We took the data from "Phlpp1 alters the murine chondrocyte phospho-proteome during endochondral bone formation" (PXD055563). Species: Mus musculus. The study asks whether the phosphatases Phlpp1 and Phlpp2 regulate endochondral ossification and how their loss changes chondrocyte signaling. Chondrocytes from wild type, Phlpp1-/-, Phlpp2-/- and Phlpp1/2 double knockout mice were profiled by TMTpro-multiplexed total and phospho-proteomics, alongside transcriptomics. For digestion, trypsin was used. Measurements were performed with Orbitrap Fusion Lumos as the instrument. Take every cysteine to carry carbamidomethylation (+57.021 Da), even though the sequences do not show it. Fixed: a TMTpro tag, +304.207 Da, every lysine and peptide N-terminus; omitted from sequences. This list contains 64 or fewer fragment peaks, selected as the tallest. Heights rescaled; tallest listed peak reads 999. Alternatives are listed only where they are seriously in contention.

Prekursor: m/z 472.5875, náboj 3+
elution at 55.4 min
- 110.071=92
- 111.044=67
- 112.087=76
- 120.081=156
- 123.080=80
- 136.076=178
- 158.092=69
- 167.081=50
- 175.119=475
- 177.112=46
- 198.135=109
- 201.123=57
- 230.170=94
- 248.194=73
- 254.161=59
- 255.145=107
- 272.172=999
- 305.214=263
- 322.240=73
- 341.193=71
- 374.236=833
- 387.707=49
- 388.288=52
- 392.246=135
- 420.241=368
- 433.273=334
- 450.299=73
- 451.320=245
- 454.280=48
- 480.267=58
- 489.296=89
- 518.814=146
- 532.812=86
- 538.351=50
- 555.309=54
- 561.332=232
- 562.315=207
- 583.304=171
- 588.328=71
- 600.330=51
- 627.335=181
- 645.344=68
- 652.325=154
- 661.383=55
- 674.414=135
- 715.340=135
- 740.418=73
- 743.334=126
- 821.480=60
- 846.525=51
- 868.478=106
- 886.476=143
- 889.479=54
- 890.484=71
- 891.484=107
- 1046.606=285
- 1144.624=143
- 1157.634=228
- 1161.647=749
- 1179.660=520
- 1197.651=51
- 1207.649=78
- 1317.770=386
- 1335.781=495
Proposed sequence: QQLFRS(ph)PR
Est. probability: 0.99
Modifications: phosphorylation on S6; Formula: C53[13C]7H100N17[15N]2O18P; Theoretical neutral mass: 1414.7407 Da; Share of listed intensity explained: 31%; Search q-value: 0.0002; Source protein: Transmembrane protein 201 (Tmem201, A2A8U2); Location: 431-438; Observed mass: 1414.741 Da; Residues whose order the peaks leave open: none
Annotated peaks: R-NH3 immonium 112.087; F immonium 120.081; y_1-NH3 158.092; y_1 175.119; y_2-H2O 254.161; y_2-NH3 255.145; y_2 272.172; whole tag 305.214; y_3-H3PO4 341.193; b_1 433.273; b_5(2+) 489.296; b_2 561.332; b_3 674.414; b_4 821.480; b_6-H3PO4 1046.606